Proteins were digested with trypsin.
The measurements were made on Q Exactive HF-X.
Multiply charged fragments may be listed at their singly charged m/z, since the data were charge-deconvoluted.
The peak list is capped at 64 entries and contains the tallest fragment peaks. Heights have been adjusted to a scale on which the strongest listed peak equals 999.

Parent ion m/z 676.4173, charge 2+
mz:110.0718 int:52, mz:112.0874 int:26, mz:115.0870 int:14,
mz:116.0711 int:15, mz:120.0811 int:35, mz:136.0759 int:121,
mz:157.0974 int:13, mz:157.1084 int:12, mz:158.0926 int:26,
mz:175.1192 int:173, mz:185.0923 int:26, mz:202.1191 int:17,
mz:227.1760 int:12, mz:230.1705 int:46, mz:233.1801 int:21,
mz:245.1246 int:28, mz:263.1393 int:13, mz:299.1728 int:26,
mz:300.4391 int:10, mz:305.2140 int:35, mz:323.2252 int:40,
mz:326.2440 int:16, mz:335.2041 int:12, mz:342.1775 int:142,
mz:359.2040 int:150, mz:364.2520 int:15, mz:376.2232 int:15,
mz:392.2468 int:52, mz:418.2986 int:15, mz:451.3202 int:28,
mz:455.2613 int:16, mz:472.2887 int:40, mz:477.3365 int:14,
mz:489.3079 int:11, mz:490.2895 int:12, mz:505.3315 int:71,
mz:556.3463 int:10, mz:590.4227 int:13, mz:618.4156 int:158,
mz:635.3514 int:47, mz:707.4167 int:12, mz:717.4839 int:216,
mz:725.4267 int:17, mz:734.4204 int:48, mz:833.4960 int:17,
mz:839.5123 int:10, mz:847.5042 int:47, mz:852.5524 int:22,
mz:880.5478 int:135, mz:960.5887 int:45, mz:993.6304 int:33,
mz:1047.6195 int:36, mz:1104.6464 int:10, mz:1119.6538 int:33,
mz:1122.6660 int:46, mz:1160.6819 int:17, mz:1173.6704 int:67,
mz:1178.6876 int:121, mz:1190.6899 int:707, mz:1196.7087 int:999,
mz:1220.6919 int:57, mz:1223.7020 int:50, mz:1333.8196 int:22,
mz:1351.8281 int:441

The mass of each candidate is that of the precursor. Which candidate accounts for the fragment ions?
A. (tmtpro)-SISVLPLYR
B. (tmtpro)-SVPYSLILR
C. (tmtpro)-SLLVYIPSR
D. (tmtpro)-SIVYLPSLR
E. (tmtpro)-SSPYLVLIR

Option C.

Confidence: 0.99
Matched peaks:
y1: 175.1192
y3: 359.2040
y4: 472.2887
y5: 635.3514
y6: 734.4204
y7: 847.5042
y8: 960.5887
b1: 392.2468
b2: 505.3315
b3: 618.4156
b4: 717.4839
b5: 880.5478
b6: 993.6304
y1-H2O: 157.1084
y1-NH3: 158.0926
y2-NH3: 245.1246
y3-NH3: 342.1775
y4-NH3: 455.2613
a1: 364.2520
a2: 477.3365
a3: 590.4227
a5: 852.5524
p: 1351.8281
internal LLV: 326.2440
internal LVY: 376.2232
internal LLVY: 489.3079
immonium R-NH3: 112.0874
immonium Y: 136.0759
cleaved tag: 305.2140